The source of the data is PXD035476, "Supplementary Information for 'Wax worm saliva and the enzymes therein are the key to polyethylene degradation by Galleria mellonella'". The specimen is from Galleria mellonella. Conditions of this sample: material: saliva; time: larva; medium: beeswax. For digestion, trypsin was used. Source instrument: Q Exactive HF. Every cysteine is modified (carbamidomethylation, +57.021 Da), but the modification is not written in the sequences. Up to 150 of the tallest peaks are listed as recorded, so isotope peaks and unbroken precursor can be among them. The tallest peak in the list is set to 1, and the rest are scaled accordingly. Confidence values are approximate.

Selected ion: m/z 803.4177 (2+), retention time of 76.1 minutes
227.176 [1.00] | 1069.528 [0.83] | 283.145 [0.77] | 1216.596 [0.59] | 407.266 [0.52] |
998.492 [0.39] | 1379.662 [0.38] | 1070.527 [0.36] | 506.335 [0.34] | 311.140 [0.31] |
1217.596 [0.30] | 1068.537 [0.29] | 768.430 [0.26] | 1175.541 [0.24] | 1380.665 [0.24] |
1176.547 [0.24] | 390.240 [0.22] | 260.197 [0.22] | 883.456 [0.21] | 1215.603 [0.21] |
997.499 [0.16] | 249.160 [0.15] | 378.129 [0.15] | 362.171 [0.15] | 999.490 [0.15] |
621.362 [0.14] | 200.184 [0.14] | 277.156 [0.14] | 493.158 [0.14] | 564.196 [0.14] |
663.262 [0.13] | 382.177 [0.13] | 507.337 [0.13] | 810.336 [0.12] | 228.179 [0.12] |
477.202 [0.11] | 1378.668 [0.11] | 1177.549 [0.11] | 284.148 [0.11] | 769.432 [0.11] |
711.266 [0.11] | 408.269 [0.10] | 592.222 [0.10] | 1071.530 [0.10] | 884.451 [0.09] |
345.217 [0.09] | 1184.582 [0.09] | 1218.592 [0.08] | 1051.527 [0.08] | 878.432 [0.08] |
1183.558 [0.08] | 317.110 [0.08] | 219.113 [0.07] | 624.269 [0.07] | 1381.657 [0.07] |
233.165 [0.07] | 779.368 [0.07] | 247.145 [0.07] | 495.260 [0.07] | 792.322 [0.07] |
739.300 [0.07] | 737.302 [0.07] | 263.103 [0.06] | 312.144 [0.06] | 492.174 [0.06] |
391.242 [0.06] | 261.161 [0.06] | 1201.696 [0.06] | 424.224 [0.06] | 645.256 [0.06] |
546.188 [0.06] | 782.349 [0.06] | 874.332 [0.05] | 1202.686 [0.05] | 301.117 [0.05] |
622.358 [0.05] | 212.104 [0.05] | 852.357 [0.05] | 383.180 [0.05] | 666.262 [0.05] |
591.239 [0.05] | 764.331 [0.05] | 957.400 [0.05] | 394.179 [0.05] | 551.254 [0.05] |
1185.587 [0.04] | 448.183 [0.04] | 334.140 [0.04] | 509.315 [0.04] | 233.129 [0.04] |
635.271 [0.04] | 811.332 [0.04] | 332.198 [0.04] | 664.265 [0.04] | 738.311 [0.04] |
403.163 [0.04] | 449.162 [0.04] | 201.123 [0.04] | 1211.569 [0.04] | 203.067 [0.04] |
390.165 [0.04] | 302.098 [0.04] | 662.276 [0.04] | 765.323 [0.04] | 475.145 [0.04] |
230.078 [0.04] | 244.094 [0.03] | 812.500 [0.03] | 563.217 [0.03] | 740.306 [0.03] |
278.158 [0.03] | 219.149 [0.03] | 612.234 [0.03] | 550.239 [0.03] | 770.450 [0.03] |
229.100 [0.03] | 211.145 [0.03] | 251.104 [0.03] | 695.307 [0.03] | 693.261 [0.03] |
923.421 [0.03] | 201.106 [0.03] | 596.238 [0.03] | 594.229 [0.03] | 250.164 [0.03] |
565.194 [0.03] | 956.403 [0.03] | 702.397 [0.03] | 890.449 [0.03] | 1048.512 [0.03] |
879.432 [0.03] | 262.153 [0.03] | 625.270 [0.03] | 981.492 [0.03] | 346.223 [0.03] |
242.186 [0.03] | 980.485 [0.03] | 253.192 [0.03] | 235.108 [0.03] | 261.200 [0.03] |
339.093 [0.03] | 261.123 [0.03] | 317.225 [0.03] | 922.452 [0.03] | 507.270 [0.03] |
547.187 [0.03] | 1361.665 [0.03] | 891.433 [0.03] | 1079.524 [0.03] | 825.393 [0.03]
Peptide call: LLYFAN[Deamidated]DFDVFLK - confident, 98%
Molecular formula: C80H112N14O21 | Monoisotopic mass: 1604.8126 Da | Mass error: +5.1 ppm | Bond coverage: 10 of 12 | Measured neutral mass: 1604.821 Da
Identified fragments: 260.20 (y2) | 407.27 (y3) | 506.34 (y4) | 621.36 (y5) | 768.43 (y6) | 883.46 (y7) | 998.49 (y8) | 1069.53 (y9) | 1216.60 (y10) | 1379.66 (y11) | 227.18 (b2) | 390.24 (b3) | 242.19 (y2-H2O) | 980.49 (y8-H2O) | 219.11 (int(FA)) | 219.15 (int(VF-CO)) | 233.17 (int(FL-CO)) | 235.11 (int(DF-CO)) | 247.15 (int(VF)) | 249.16 (int(LY-CO)) | 261.16 (int(FL)) | 263.10 (int(DF)) | 277.16 (int(LY)) | 283.15 (int(YF-CO)) | 302.10 (int(AN[Deamidated]D)) | 311.14 (int(YF)) | 334.14 (int(FAN[Deamidated])) | 362.17 (int(FDV)) | 378.13 (int(N[Deamidated]DF)) | 382.18 (int(YFA)) | 424.22 (int(LYF)) | 477.20 (int(DFDV)) | 493.16 (int(N[Deamidated]DFD)) | 495.26 (int(LYFA)) | 228.18 (b2 iso1) | 250.16 (int(LY-CO) iso1) | 261.20 (y2 iso1) | 278.16 (int(LY) iso1) | 284.15 (int(YF-CO) iso1) | 312.14 (int(YF) iso1) | 383.18 (int(YFA) iso1) | 391.24 (b3 iso1) | 408.27 (y3 iso1) | 507.34 (y4 iso1) | 769.43 (y6 iso1) | 981.49 (y8-H2O iso1) | 999.49 (y8 iso1) | 1070.53 (y9 iso1) | 1071.53 (y9 iso2) | 1217.60 (y10 iso1) | 1218.59 (y10 iso2) | 1380.67 (y11 iso1) | 1381.66 (y11 iso2)